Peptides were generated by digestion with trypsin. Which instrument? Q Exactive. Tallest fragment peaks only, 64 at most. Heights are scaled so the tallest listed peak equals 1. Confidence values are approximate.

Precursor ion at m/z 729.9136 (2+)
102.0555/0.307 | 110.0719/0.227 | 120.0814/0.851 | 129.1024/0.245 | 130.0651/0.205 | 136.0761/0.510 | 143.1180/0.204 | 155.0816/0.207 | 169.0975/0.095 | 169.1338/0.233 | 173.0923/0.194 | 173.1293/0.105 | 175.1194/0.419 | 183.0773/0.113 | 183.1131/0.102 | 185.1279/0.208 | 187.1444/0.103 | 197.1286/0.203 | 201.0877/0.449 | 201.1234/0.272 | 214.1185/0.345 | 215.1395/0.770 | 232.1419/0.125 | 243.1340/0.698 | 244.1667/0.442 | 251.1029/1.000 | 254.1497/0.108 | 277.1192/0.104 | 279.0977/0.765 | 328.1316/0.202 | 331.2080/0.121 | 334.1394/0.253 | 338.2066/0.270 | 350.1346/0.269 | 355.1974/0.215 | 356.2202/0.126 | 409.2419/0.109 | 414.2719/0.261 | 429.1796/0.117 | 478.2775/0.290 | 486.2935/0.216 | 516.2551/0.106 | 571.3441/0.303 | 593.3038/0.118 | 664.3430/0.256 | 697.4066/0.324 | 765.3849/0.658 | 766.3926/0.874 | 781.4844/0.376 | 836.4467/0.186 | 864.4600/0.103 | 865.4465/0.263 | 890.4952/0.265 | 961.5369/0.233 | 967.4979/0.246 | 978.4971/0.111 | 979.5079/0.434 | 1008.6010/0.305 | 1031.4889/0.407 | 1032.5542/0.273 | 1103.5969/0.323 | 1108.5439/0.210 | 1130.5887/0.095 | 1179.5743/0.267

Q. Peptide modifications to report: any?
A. No reportable modification.

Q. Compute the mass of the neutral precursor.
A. A neutral mass of 1457.813 Da follows from (m/z − 1.00728) × 2.

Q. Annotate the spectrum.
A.
m/z 244.1667: y2+
m/z 486.2935: y4+
m/z 890.4952: y8+
m/z 961.5369: y9+
m/z 1032.5542: y10+
m/z 1103.5969: y11+
m/z 243.1340: b2+
m/z 356.2202: b3+
m/z 129.1024: y1-H2O+
m/z 355.1974: y3-H2O+
m/z 338.2066: b3-H2O+
m/z 409.2419: b4-H2O+
m/z 102.0555: a1+
m/z 215.1395: a2+
m/z 214.1185: internal AAA
m/z 120.0814: imm F

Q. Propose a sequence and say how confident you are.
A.
  ELLAAAGFTVLEPK - 99%
Likely interfering peptide: DYAENVTADFGVR, 2+, precursor 728.84. Ions: y1+ 175.1194, b2+ 279.0977, y3+ 331.2080, b3+ 350.1346, y4+ 478.2775, y5+ 593.3038, y6+ 664.3430, y7+ 765.3849, y8+ 864.4600, y9+ 978.4971